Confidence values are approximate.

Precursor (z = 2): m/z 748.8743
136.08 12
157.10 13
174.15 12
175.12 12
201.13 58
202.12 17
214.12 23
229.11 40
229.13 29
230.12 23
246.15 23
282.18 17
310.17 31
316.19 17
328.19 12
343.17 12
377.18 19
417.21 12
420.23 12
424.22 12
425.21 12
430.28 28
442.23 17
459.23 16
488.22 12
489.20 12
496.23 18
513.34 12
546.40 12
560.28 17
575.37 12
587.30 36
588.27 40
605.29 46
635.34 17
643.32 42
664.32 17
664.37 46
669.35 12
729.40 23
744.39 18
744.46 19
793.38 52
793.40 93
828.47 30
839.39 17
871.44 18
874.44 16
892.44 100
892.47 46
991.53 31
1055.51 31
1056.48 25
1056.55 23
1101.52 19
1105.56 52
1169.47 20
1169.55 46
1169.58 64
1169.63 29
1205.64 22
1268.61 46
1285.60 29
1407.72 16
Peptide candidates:
1. EVVNYVESM[Oxidation]AIAR 0.99
Modified residues: oxidation on M9 | Molecular formula: C64H105N17O22S | Precursor error: -0.0 ppm | Matched intensity: 43% | Precursor neutral mass: 1495.734 Da | Residues the ladder does not order: E1-V2, E7-M9, A10-I11
Fragment annotation: 136.08 Imm-Y; 175.12 y1; 201.13 a2; 229.11 b2; 229.13 y2-NH3; 246.15 y2; 310.17 b3-H2O; 328.19 b3; 424.22 b4-H2O; 425.21 b4-NH3; 430.28 y4; 442.23 b4; 560.28 y5-NH3; 588.27 b5-NH3; 605.29 b5; 793.38 y7; 874.44 y8-H2O; 892.44 y8; 1055.51 y9; 1105.56 y10-CH4SO; 1169.55 y10; 1268.61 y11

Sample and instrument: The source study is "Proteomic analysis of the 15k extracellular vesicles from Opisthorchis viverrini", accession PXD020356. Organism: Opisthorchis viverrini. Sample conditions: material: extracellular vesicles pelleting at 15,000 g (microvesicles); extract: EV cargo (luminal) proteins. The peptides come from proteins digested with trypsin. Instrument = TripleTOF 6600.